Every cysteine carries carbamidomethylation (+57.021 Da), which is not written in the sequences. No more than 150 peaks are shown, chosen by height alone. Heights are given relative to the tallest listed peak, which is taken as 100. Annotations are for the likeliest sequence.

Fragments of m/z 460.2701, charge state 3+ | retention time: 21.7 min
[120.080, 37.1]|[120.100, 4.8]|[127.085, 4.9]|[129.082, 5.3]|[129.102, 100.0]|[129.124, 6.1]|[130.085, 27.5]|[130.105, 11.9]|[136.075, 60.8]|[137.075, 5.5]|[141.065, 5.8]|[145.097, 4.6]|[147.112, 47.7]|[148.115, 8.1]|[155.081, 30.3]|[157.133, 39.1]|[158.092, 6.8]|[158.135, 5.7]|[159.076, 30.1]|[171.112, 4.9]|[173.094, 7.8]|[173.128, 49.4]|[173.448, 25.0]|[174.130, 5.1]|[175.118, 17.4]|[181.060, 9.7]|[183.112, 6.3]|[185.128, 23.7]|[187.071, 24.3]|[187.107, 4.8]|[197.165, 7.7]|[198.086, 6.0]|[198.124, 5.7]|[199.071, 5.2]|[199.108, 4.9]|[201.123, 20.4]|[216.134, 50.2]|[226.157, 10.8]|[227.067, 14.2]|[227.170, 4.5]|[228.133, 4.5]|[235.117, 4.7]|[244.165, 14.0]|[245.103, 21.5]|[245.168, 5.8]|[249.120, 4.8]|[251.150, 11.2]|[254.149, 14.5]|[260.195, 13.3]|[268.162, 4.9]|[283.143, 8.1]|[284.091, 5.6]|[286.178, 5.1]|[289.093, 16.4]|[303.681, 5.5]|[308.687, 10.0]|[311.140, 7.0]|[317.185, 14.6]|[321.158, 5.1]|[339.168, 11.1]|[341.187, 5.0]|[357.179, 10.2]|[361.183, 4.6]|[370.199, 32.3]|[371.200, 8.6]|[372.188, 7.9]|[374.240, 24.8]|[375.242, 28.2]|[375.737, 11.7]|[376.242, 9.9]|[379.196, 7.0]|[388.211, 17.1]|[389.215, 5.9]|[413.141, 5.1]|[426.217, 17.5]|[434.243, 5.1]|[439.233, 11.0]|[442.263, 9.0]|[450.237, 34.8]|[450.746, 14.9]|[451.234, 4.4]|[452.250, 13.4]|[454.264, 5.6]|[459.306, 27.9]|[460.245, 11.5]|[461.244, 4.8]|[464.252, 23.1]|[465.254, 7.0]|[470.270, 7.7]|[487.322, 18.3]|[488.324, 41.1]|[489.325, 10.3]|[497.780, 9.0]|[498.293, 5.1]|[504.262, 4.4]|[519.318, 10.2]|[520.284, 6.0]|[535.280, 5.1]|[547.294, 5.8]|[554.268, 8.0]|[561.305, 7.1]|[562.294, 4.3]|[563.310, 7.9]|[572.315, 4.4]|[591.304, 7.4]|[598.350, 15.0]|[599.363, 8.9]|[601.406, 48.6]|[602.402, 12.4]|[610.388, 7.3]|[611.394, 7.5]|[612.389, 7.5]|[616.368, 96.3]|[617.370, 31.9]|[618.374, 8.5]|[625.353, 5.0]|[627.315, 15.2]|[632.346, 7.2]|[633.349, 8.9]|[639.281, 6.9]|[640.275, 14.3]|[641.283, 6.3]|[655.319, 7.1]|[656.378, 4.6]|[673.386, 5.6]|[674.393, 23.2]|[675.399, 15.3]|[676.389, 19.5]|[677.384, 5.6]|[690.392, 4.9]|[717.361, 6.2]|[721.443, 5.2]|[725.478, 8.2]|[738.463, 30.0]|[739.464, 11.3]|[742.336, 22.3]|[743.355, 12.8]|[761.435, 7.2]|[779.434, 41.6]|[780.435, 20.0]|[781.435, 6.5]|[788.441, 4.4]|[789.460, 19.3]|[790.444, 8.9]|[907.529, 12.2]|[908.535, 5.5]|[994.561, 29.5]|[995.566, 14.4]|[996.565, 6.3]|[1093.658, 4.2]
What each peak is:
129.102 y1-H2O
130.085 y1-NH3
130.105 y1-H2O isotope
136.075 Y immonium
147.112 y1
148.115 y1 isotope
157.133 a2
158.135 a2 isotope
185.128 b2
260.195 y2
268.162 b3-H2O
286.178 b3
308.687 y6++
357.179 internal PGTT
379.196 internal SKY
389.215 internal KYP
450.746 b9-NH3++
454.264 y8++
497.780 y9++
519.318 y5
598.350 y6-H2O
616.368 y6
617.370 y6 isotope
618.374 y6 2nd isotope
633.349 y12++
779.434 y7
780.435 y7 isotope
781.435 y7 2nd isotope
907.529 y8
908.535 y8 isotope
994.561 y9
995.566 y9 isotope
996.565 y9 2nd isotope
Best match: IATVSKYPGTTIK, high, 99%
Mods: none
Formula: C63H107N15O19
Explained intensity: 34%
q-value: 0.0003
Protein match: Ribosome biogenesis GTPase YqeH (yqeH, D5RCM8)
Location: 184-196
Protein's organism: Fusobacterium nucleatum
Stretches of unproven order: G9-T11

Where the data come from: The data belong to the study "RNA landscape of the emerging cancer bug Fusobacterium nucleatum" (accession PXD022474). The sample under study is from Fusobacterium nucleatum subsp. nucleatum ATCC 23726. Recorded for this sample: strain: ATCC 23726. enzyme=trypsin. Acquisition: HCD on Orbitrap Fusion.